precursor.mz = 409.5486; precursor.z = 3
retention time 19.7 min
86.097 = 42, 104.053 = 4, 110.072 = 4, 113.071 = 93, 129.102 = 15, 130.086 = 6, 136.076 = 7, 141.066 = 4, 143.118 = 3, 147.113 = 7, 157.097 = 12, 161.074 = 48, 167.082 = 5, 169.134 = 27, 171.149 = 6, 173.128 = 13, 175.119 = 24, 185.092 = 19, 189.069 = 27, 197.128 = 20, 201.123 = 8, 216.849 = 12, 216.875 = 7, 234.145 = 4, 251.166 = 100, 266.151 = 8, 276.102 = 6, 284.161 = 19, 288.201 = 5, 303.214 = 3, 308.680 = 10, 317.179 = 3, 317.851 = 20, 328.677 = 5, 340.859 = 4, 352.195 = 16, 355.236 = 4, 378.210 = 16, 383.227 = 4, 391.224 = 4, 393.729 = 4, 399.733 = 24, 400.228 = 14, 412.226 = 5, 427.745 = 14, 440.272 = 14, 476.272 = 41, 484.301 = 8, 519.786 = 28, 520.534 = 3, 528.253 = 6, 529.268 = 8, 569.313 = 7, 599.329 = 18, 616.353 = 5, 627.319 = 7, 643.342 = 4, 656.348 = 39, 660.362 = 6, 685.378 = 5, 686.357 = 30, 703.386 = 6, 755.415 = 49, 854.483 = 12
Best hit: GMSPVVSEHRK
Match confidence: very high
Calculated mass: 1225.6237 Da
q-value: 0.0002
Source protein: Ataxin-2 (Atxn2, O70305)
Location: 751-761
Order not shown by the fragments: G1-M2
Fragment matches: 147.113 = y1+, 303.214 = y2+, 440.272 = y3+, 569.313 = y4+, 656.348 = y5+, 328.677 = y5++, 755.415 = y6+, 378.210 = y6++, 854.483 = y7+, 427.745 = y7++, 476.272 = y8++, 317.851 = y8+++, 519.786 = y9++, 189.069 = b2+, 276.102 = b3+, 129.102 = y1-H2O+, 130.086 = y1-NH3+, 161.074 = a2+, 266.151 = int(SPV-H2O), 284.161 = int(SPV), 383.227 = int(SPVV), 104.053 = Imm-M, 110.072 = Imm-H

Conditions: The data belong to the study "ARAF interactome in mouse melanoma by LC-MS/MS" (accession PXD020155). Organism of origin: Mus musculus. Sample conditions: strain: NRAS-mutated mouse melanoma cells; material: cultured melanoma cells; medium: HAM F-12 with 10% fetal bovine serum; extract: anti-ARAF immunoprecipitation, on-bead tryptic digest. Proteins were digested with trypsin. The instrument in this experiment was Q Exactive HF-X; ions were fragmented by HCD.